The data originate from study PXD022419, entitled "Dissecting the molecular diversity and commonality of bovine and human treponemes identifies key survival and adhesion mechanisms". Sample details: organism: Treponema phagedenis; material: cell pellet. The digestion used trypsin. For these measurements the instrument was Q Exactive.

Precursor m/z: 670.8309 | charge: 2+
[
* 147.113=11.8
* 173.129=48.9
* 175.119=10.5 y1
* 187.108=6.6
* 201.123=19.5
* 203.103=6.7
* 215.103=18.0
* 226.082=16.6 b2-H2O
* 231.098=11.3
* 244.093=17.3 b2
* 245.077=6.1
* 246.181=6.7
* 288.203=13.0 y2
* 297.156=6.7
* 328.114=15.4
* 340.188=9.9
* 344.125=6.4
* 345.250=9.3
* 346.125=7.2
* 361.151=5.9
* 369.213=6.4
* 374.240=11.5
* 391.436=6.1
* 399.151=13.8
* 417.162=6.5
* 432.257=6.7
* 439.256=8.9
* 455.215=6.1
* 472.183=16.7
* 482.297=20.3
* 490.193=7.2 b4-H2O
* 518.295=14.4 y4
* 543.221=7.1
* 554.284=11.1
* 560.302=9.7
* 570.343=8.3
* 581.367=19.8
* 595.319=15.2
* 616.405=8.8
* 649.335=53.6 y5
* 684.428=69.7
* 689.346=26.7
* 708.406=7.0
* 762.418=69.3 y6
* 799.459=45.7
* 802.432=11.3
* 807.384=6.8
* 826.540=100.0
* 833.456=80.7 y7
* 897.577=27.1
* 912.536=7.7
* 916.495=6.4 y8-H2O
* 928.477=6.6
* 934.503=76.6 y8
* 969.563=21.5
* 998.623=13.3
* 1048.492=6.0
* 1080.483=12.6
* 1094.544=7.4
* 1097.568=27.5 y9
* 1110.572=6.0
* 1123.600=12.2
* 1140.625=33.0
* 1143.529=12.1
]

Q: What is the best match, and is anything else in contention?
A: ENYTALMTELR
Confidence: 99%
Runners-up: -
Likely also present: VDETAPLSALVVK (2+, m/z 671.39): 147.113 = y1, 215.103 = b2, 246.181 = y2, 345.250 = y3, 616.405 = y6, 826.540 = y8, 897.577 = y9, 998.623 = y10